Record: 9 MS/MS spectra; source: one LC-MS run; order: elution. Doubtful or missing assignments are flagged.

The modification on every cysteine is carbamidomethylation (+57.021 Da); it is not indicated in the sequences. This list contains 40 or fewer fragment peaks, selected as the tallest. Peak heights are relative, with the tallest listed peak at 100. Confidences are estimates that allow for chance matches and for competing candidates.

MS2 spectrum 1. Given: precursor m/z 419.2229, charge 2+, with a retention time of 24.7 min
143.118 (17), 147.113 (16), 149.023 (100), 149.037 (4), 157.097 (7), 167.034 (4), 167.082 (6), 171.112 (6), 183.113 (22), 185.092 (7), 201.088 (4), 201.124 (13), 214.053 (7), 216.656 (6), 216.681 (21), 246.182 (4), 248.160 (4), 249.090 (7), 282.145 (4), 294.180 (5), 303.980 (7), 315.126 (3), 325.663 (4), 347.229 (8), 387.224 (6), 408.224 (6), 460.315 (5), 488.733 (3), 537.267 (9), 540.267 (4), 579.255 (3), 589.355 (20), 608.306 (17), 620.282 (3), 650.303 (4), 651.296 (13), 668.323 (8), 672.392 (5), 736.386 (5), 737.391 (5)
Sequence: TM[+15.9949]EITVK
Confidence in the match: very high, 99%
Monoisotopic mass: 836.4314 Da | Precursor error: -0.1 ppm | Bond coverage: 6 of 6 | Species: Danio rerio | Residues the ladder does not order: none
Assigned peaks: [(147.113, "y1"), (246.182, "y2"), (347.229, "y3"), (460.315, "y4"), (589.355, "y5"), (736.386, "y6"), (249.090, "b2"), (672.392, "y6-CH4SO"), (185.092, "b2-CH4SO"), (387.224, "prec-CH4SO++")]

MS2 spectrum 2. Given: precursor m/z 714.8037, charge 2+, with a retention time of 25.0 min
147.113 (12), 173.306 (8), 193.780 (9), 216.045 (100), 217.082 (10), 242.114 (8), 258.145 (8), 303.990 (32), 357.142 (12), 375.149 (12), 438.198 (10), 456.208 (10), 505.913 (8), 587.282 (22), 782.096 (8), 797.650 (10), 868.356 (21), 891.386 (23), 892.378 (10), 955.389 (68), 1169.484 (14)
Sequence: GTTDVSADMQEM[+15.9949]K
Confidence in the match: low, 45%
Competing matches: GTTDVSADM[+15.9949]QEMK (low, 45%)
The site of the modification is ambiguous.
Species: Danio rerio
Assigned peaks (best match): [(147.113, "y1"), (868.356, "y7"), (955.389, "y8"), (1169.484, "y10"), (375.149, "b4"), (891.386, "y8-CH4SO"), (242.114, "b3-H2O"), (357.142, "b4-H2O"), (456.208, "b5-H2O"), (258.145, "internal-VSA")]

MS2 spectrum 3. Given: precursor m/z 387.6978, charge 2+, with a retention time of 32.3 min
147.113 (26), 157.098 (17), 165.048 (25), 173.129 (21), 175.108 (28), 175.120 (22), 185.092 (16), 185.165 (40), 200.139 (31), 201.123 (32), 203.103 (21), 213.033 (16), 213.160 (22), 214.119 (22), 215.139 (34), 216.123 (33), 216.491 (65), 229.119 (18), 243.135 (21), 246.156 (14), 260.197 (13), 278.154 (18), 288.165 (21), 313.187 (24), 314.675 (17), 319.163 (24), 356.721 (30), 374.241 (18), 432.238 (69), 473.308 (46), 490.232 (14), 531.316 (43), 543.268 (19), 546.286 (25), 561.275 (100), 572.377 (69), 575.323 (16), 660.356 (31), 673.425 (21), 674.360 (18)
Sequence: GGVEWAR
Confidence in the match: high, 90%
Monoisotopic mass: 773.3820 Da | Precursor error: -1.3 ppm | Bond coverage: 5 of 6 | Species: Danio rerio | Residues the ladder does not order: none
Assigned peaks: [(175.120, "y1"), (246.156, "y2"), (432.238, "y3"), (561.275, "y4"), (660.356, "y5"), (214.119, "b3"), (543.268, "y4-H2O")]

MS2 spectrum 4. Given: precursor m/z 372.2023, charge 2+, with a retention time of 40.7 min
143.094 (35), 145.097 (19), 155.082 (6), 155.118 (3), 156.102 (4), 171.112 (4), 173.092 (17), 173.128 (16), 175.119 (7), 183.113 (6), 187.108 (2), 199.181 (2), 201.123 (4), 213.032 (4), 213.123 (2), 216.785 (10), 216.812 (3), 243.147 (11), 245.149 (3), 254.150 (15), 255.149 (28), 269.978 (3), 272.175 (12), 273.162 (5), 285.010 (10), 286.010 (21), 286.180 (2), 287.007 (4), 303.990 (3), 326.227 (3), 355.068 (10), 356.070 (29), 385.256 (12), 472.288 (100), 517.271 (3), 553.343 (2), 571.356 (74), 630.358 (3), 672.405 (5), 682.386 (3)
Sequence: none found

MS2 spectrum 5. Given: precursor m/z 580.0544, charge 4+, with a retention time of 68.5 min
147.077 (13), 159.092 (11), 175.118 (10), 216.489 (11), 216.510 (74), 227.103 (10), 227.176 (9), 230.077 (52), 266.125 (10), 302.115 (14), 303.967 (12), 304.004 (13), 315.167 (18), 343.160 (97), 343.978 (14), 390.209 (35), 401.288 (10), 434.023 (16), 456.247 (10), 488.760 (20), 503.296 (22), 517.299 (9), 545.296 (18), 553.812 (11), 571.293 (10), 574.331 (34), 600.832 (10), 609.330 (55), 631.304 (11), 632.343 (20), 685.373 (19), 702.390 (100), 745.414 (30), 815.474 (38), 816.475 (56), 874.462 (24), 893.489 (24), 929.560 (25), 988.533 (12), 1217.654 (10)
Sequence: RPVAQWHTLQPEEEVDAALK
Confidence in the match: high, 90%
Monoisotopic mass: 2316.1862 Da | Precursor error: +1.0 ppm | Bond coverage: 6 of 19 | Species: Danio rerio | Residues the ladder does not order: R1-T8, P11-E12, E14-V15, D16-K20
Assigned peaks: [(517.299, "y5"), (745.414, "y7"), (874.462, "y8"), (488.760, "b8++"), (545.296, "b9++"), (1217.654, "b10"), (609.330, "b10++"), (159.092, "immonium W")]
Looks chimeric with: NDLIQALSQR, 2+, precursor 579.32. Ions: y1 175.118, b2 230.077, b3 343.160, y3 390.209, b4 456.247, y4 503.296, y5 574.331, y6 702.390, y7 815.474

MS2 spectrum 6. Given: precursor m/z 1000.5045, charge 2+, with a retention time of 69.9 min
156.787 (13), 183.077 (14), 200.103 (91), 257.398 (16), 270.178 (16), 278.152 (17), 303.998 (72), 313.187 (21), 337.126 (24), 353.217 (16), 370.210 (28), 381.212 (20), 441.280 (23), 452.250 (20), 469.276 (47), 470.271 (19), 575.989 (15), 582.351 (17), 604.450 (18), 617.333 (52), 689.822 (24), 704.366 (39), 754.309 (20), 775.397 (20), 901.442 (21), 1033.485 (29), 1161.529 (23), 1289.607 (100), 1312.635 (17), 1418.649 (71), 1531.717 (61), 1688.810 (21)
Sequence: AQIGVIEGAQEEASPELMK
Confidence in the match: very high, 99%
Monoisotopic mass: 1998.9932 Da | Precursor error: +0.6 ppm | Bond coverage: 12 of 18 | Species: Danio rerio | Residues the ladder does not order: A1-Q2, G8-A9, P15-L17, M18-K19
Assigned peaks: [(278.152, "y2"), (617.333, "y5"), (704.366, "y6"), (775.397, "y7"), (1033.485, "y9"), (1161.529, "y10"), (1289.607, "y12"), (1418.649, "y13"), (1531.717, "y14"), (200.103, "b2"), (313.187, "b3"), (370.210, "b4"), (469.276, "b5"), (582.351, "b6"), (183.077, "b2-NH3"), (452.250, "b5-NH3"), (441.280, "a5")]

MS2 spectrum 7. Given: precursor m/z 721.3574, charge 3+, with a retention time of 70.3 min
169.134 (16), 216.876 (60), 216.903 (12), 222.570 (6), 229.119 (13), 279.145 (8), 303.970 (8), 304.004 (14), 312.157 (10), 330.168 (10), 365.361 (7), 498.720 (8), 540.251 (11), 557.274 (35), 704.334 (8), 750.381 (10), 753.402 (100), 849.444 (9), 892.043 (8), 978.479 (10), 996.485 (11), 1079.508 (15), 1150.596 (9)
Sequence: VETIGDAYM[+15.9949]VASGVPVPNGNR
Confidence in the match: low, 60%
Assigned peaks: [(557.274, "y5"), (279.145, "y5++"), (753.402, "y7"), (229.119, "b2"), (330.168, "b3"), (540.251, "y5-NH3"), (312.157, "b3-H2O")]

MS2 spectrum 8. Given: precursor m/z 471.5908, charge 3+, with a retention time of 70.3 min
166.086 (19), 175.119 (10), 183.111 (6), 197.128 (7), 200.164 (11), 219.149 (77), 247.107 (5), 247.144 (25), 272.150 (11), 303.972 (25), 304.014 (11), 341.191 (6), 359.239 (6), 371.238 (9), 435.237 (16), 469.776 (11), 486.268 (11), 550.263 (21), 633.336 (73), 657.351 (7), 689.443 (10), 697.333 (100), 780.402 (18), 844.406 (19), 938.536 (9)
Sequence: VM[+15.9949]EVTLDHLLAR
Confidence in the match: high, 90%
Monoisotopic mass: 1411.7493 Da | Precursor error: +0.9 ppm | Bond coverage: 5 of 11 | Species: Danio rerio | Residues the ladder does not order: E3-V4, T5-L9, L10-A11
Assigned peaks: [(175.119, "y1"), (359.239, "y3"), (938.536, "y8"), (469.776, "y8++"), (657.351, "y11++"), (247.107, "b2"), (183.111, "b2-CH4SO")]
Looks chimeric with: VFFDLM[+15.9949]R, 2+, precursor 472.24. Ions: b2 247.144, y3 435.237, y4 550.263, y5 697.333, y6 844.406

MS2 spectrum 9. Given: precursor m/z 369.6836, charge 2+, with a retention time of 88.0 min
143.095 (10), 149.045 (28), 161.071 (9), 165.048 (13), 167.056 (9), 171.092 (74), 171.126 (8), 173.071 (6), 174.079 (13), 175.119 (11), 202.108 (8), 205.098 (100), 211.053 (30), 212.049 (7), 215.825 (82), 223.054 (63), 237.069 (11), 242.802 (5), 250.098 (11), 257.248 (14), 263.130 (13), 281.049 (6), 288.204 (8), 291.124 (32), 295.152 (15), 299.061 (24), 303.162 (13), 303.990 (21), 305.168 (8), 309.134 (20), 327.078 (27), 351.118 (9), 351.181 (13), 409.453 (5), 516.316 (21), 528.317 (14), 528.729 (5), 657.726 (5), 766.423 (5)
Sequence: no confident match

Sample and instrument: The sample was sourced from Danio rerio. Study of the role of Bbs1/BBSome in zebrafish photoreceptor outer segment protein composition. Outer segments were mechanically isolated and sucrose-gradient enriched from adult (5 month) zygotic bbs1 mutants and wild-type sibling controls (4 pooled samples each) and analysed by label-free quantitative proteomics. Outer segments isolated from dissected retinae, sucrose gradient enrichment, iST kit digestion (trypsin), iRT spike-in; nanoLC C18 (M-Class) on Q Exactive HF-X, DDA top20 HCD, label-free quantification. Protease for the digest: trypsin. For these spectra the fragmentation method was HCD.